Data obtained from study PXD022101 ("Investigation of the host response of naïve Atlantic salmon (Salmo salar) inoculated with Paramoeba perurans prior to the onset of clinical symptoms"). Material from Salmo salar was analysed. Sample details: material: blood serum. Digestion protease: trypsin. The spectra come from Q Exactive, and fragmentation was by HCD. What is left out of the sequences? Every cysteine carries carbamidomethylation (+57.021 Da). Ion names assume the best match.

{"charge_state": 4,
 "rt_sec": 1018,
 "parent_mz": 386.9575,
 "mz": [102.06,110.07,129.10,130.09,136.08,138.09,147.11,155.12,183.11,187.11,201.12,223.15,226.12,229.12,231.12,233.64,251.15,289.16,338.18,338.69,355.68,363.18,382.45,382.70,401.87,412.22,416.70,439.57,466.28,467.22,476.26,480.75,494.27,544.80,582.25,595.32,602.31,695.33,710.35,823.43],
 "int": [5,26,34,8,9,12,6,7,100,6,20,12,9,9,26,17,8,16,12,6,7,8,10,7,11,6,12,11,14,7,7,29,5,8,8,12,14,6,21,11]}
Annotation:
102.06 → a_1
110.07 → imm(H)
129.10 → y_1-H2O
130.09 → y_1-NH3
136.08 → imm(Y)
147.11 → y_1
201.12 → a_2
223.15 → internal HI-CO
229.12 → b_2
233.64 → y_3²⁺
251.15 → internal HI
289.16 → y_4-H2O²⁺
355.68 → y_5²⁺
382.45 → precursor-H2O⁴⁺
382.70 → precursor-NH3⁴⁺
401.87 → y_9³⁺
412.22 → y_6²⁺
439.57 → y_10³⁺
466.28 → y_3
480.75 → y_7²⁺
494.27 → internal LDKH
544.80 → y_8²⁺
595.32 → y_4
602.31 → y_9²⁺
710.35 → y_5
823.43 → y_6
Suggested sequence: EVLDKHIDEYRK
Reliability: 99%
Could also be: -
Modified residues: none
Formula: C68H109N19O22
Monoisotopic mass: 1543.7995 Da
Precursor error: +0.9 ppm
Matched intensity: 60%
Bond coverage: 9 of 11
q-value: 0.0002
Source protein: Apolipoprotein A-I (APOA1, B5XBH3)
Protein's organism: Salmo salar
Precursor neutral mass: 1543.801 Da